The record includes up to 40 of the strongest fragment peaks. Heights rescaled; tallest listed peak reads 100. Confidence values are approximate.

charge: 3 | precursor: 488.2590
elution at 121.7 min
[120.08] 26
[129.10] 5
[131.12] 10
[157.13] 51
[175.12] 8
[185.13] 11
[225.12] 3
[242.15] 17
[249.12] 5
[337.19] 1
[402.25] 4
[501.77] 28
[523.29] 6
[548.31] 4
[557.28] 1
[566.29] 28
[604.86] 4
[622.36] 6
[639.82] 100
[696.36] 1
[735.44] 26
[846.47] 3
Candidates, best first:
#1 ALFESIERDQVR 0.99
Modifications: none
Calculated mass: 1461.7576 Da
Share of listed intensity explained: 75%
Protein: 4-hydroxyphenylpyruvate dioxygenase (hpd, Q88HC7)
Residues: 340-351
Observed mass: 1461.755 Da
Stretches of unproven order: S5-E7, R8-D9, Q10-V11
What each peak is: y(1) +R at 175.12; y(3) +QV at 402.25; y(5)(2+) +RD at 337.19; y(8)(2+) +SIE at 501.77; y(9)(2+) +E at 566.29; y(10)(2+) +F at 639.82; y(11)(2+) +L at 696.36; b(2) +AL at 185.13; y(9)-H2O(2+) at 557.28; a(2) at 157.13; imm(F) at 120.08

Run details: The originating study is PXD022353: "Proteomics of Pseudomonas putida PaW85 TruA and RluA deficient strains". The sample was taken from Pseudomonas putida KT2440. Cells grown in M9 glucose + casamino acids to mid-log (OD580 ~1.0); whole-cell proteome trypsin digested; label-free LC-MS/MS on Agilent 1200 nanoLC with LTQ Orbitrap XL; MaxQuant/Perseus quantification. Sample conditions: strain: PaW85 (KT2440 isogenic); material: whole cells; genotype: truA deletion; medium: M9 glucose + casamino acids; time: mid-log phase. The peptides come from proteins digested with trypsin. Which instrument? LTQ Orbitrap XL.